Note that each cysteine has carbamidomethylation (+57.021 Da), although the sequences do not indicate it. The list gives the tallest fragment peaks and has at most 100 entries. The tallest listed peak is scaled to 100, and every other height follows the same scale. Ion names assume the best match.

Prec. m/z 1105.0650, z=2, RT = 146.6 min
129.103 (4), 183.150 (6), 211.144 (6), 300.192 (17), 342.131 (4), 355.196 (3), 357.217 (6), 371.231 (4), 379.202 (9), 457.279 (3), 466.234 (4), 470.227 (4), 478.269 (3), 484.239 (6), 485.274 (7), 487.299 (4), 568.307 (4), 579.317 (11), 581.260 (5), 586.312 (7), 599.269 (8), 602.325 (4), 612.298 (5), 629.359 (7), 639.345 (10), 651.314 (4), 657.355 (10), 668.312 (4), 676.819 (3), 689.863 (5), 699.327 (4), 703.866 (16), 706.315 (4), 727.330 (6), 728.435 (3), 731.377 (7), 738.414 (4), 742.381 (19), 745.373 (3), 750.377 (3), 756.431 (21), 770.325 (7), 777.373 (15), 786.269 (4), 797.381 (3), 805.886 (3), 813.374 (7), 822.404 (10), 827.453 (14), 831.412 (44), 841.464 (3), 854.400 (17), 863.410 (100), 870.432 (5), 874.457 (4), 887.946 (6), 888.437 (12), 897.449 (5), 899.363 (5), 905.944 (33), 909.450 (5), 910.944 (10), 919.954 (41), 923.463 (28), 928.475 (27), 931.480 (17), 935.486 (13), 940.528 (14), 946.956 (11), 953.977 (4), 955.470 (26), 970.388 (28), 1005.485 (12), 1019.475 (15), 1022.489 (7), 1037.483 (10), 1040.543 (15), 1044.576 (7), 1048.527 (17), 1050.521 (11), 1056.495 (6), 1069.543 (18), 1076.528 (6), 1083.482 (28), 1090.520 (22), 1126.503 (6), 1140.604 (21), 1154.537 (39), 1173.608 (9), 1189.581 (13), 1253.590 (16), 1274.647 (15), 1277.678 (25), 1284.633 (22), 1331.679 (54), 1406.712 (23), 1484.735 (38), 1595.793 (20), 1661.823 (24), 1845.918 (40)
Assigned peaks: y3+ at 300.19 | y4+ at 371.23 | b3+ at 357.22 | b5+ at 485.27 | b6+ at 586.31 | b7+ at 657.36 | b8+ at 756.43 | b9+ at 827.45 | b10+ at 940.53 | b12+ at 1140.60 | b13+ at 1277.68 | b13++ at 639.35 | b14+ at 1406.71 | b14++ at 703.87 | b15++ at 777.37 | b16++ at 805.89 | b17++ at 863.41 | b18++ at 919.95 | b19++ at 955.47 | y11-CH4SO+ at 1076.53 | b6-H2O+ at 568.31 | b8-H2O+ at 738.41 | b16-NH3++ at 797.38 | b17-H2O++ at 854.40 | b18-H2O++ at 910.94 | b19-NH3++ at 946.96 | a5+ at 457.28 | a7+ at 629.36
Proposed sequence: KLDGATAVALEAHEM(ox)GDLAPLA
Match confidence: 99%
Monoisotopic mass: 2208.1096 Da
Mass error: +2.6 ppm
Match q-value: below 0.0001
Protein's organism: Toxoplasma gondii
Stretches of unproven order: K1-D3, G4-A5, E11-A12, P20-A22

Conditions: The study's record names Homo sapiens and Toxoplasma gondii RH. Digest: trypsin. For these measurements the instrument was Q Exactive HF.